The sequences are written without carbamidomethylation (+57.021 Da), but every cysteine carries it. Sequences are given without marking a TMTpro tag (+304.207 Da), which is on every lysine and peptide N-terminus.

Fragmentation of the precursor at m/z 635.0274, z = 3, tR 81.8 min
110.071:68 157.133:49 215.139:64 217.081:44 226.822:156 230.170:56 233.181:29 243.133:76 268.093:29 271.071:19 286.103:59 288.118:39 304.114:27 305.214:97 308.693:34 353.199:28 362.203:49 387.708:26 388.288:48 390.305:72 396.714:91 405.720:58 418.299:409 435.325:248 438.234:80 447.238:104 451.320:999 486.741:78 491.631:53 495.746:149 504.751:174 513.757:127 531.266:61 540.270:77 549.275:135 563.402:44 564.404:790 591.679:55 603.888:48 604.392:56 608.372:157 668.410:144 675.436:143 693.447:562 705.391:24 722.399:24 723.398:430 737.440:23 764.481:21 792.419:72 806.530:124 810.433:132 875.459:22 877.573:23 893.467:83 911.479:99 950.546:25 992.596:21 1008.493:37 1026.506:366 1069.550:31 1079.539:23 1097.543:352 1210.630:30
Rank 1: IW[Trp->Kynurenin]DSTDALELK
How sure: 0.90
Modified residues: oxidation to kynurenine on W2; Chemical formula: C73[13C]14H141N15[15N]4O27; Calculated mass: 1902.0595 Da; Precursor mass error: +0.4 ppm; Intensity explained: 68%; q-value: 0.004; Measured neutral mass: 1902.060 Da
Peaks accounted for: 451.320 is y1, 564.404 is y2, 693.447 is y3, 806.530 is y4, 877.573 is y5, 992.596 is y6, 418.299 is b1, 608.372 is b2, 723.398 is b3, 810.433 is b4, 911.479 is b5, 1026.506 is b6, 1097.543 is b7, 1210.630 is b8, 675.436 is y3-18, 705.391 is b3-18, 792.419 is b4-18, 893.467 is b5-18, 1008.493 is b6-18, 1079.539 is b7-18, 390.305 is a1, 1069.550 is a7, 215.139 is int. LE-28, 217.081 is int. TD, 243.133 is int. LE, 286.103 is int. DST-18, 288.118 is int. TDA, 304.114 is int. DST, 305.214 is intact tag

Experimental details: Proteolytic enzyme: trypsin. MS/MS acquired on Orbitrap Fusion Lumos.